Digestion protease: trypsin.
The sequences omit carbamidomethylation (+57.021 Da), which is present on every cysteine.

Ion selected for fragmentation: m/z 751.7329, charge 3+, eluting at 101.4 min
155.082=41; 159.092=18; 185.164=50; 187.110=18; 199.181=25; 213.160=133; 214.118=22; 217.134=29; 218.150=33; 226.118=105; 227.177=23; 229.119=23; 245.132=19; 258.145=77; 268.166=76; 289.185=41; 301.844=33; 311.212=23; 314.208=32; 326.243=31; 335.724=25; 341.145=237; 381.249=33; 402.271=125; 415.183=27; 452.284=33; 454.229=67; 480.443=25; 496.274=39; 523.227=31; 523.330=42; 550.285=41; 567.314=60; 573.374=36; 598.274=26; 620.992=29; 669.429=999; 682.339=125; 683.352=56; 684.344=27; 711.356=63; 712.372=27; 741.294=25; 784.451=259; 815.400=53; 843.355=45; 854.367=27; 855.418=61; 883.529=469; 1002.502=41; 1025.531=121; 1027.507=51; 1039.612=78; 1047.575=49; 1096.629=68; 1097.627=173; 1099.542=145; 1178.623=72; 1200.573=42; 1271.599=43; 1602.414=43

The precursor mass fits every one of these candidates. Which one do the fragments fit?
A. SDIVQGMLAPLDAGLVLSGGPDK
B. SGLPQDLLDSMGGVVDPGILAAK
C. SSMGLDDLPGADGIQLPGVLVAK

Option B: SGLPQDLLDSMGGVVDPGILAAK.

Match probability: 99%
Peak annotations: 218.150 = y_2 | 289.185 = y_3 | 402.271 = y_4 | 669.429 = y_7 | 784.451 = y_8 | 883.529 = y_9 | 1039.612 = y_11 | 1096.629 = y_12 | 258.145 = b_3 | 598.274 = b_6 | 711.356 = b_7 | 1271.599 = b_13 | 155.082 = PG internal | 199.181 = LL-CO internal | 214.118 = GGV internal | 226.118 = PQ internal | 227.177 = LL internal | 229.119 = DL internal | 268.166 = GLP internal | 341.145 = PQD internal | 381.249 = PGIL internal | 452.284 = PGILA internal | 454.229 = LPQD internal | 567.314 = PQDLL internal | 682.339 = PQDLLD internal